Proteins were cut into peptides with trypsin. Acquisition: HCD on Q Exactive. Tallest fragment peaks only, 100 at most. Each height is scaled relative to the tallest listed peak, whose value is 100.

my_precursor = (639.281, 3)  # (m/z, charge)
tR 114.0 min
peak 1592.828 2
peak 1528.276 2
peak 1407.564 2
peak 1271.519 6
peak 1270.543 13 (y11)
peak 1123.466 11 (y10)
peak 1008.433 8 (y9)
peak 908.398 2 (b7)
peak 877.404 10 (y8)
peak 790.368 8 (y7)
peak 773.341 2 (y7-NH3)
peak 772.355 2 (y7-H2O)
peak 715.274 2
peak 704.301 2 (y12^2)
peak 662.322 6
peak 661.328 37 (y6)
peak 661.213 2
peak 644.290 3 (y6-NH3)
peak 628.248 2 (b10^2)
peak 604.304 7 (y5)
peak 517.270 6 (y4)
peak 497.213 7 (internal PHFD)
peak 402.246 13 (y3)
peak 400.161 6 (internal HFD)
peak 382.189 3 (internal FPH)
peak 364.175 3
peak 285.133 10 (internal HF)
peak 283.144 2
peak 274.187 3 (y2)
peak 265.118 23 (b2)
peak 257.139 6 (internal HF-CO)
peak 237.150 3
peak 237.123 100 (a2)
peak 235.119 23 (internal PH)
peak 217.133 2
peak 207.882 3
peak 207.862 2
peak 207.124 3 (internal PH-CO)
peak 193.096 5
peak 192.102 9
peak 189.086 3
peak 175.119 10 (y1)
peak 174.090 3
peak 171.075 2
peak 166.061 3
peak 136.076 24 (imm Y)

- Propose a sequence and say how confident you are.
  TYFPHFDMSQ[+0.9840]GSDQVR (almost certain, 99%)

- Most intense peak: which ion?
  Peak m/z 237.123 -> a2: the first 2 residues (TY), charge 1+, minus CO.